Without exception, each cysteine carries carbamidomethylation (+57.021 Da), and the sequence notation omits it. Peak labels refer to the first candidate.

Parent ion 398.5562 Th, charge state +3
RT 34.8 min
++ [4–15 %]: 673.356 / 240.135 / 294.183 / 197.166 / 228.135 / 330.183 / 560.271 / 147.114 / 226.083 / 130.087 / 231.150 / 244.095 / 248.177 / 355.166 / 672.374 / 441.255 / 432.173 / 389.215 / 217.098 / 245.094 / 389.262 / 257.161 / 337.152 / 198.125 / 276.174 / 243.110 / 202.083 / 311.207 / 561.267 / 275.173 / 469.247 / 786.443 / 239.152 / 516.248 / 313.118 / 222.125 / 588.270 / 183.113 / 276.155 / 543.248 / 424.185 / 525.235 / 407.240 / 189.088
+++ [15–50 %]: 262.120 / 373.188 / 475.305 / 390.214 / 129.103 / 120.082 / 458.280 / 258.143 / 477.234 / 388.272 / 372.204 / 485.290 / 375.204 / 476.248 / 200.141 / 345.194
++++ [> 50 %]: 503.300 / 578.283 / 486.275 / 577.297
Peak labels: y1 +K = 147.11, y2 +Q = 275.17, y4 +SN(+0.98) = 477.23, y5 +T = 578.28, b2 +KF = 276.17, b3 +N = 390.21, b4 +I = 503.30, y1-H2O = 129.10, y1-NH3 = 130.09, y2-H2O = 257.16, y2-NH3 = 258.14, y5-H2O = 560.27, y6-H2O = 673.36, b3-H2O = 372.20, b3-NH3 = 373.19, b4-H2O = 485.29, b4-NH3 = 486.28, b7-H2O = 786.44, a2 = 248.18, a4 = 475.31, internal TS = 189.09, internal NI-CO = 200.14, internal NI = 228.14, internal N(+0.98)Q = 244.10, internal FN = 262.12, internal FNI = 375.20, internal TSN(+0.98)Q = 432.17, Imm-F = 120.08
Leading candidate: KFNILTSN(+0.98)QK (fairly confident, 90%) or KFNILTSNQ(+0.98)K (doubtful, 5%)
Localization is not certain.
Molecular formula: C53H88N14O17
Share of listed intensity explained: 67%
Protein match: Signal transducer and activator of transcription 2 (STAT2, P52630)
Residues: 375-384
Protein's organism: Homo sapiens
Stretches of unproven order: K1-F2, S7-N8

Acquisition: Source organism: Homo sapiens. The peptides result from digestion with trypsin. These are HCD spectra.